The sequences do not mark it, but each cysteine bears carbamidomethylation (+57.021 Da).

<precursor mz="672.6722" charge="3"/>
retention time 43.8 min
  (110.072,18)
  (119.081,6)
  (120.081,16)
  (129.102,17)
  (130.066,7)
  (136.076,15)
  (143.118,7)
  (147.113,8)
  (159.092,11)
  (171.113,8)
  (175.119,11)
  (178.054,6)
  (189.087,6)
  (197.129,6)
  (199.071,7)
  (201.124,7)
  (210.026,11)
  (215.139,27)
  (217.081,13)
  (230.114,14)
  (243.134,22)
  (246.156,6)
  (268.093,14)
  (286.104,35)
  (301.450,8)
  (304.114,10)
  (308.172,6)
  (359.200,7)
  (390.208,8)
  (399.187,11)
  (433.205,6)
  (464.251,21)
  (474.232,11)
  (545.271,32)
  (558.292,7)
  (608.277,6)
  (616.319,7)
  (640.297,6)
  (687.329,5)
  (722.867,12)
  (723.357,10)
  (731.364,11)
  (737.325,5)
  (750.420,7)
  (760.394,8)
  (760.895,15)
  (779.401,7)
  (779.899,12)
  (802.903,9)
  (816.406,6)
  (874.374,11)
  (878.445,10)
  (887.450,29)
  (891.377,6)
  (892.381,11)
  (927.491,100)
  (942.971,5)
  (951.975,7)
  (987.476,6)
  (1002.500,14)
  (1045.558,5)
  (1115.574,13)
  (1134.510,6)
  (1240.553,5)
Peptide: LESELTIDKLHEW(diox)TNR
Confidence: 90%
Chemical formula: C87H138N24O31; Explained intensity: 29%; Bond coverage: 11 of 15; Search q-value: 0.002; From protein: Leukocyte elastase inhibitor isoform X1 (serpinb1, A0AC58I2K6); Residues: 246-261; Organism: Danio rerio; Precursor neutral mass: 2014.995 Da; Stretches of unproven order: S3-E4, T6-D8, T14-N15
What each peak is:
y1	175.119
y3	390.208
y4	608.277
y5	737.325
y6	874.374
y7	987.476
y8	1115.574
y8++	558.292
y11++	722.867
y12++	779.401
y14++	887.450
y15++	951.975
b2	243.134
y14-H2O++	878.445
y15-H2O++	942.971
a2	215.139
Imm-H	110.072
Imm-W	159.092
y12++ isotope	779.899

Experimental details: Organism of origin: Danio rerio. Sample conditions: material: gastrointestinal tract. The proteins were cleaved with trypsin. The instrument was Q Exactive HF, and the fragmentation method was HCD.